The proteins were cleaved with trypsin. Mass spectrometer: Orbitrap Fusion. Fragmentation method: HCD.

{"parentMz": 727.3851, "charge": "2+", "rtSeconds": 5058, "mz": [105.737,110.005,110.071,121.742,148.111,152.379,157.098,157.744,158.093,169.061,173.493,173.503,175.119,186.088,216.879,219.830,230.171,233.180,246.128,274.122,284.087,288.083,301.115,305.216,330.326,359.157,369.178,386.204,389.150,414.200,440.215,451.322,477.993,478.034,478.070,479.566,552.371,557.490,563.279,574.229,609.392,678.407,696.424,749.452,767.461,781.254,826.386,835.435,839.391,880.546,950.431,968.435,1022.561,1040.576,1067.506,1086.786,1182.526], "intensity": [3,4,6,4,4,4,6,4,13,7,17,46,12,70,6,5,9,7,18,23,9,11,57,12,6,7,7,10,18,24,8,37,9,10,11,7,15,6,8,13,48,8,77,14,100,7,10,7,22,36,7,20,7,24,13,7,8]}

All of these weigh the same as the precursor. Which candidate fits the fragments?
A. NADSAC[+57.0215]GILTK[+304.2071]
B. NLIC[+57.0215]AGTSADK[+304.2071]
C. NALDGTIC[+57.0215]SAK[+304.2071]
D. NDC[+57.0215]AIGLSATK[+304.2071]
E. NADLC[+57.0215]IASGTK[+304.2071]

E.

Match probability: 99%
Explained peaks: 451.322: y1, 552.371: y2, 609.392: y3, 696.424: y4, 767.461: y5, 880.546: y6, 1040.576: y7, 186.088: b2, 301.115: b3, 414.200: b4, 574.229: b5, 678.407: y4-H2O, 749.452: y5-H2O, 1022.561: y7-H2O, 169.061: b2-NH3, 284.087: b3-NH3, 158.093: a2, 386.204: a4, 246.128: internal LC[+57.0215]-CO, 274.122: internal LC[+57.0215], 389.150: internal DLC[+57.0215], 305.216: cleaved tag